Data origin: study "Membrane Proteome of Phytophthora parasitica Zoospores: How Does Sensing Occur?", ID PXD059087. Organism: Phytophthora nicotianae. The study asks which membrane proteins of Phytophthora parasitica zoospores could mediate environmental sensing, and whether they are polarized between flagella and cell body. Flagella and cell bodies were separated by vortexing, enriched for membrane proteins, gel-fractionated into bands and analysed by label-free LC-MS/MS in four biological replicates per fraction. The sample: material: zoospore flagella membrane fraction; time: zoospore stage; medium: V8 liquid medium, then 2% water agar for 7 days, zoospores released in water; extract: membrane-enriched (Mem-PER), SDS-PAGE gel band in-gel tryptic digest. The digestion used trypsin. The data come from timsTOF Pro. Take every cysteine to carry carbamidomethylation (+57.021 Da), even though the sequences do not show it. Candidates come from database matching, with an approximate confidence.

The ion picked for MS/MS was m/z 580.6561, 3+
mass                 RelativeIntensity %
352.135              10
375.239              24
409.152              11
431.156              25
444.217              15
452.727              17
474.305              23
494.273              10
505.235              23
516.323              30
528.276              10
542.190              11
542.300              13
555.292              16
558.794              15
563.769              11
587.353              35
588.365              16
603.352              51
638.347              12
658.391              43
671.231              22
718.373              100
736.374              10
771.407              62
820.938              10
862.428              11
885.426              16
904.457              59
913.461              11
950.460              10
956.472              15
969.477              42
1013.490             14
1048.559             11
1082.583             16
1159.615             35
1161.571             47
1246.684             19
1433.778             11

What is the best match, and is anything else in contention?
1) VVASHPTGYGLAAVLER [very high]

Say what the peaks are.
* 771.407 = y15++
* 658.391 = y6
* 969.477 = b10
* 587.353 = y5
* 516.323 = y4
* 1246.684 = y12
* 1082.583 = b11
* 1048.559 = y10
* 820.938 = y16++
* 494.273 = b5

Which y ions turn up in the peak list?
y4, y5, y6, y10, y12, y15 and y16.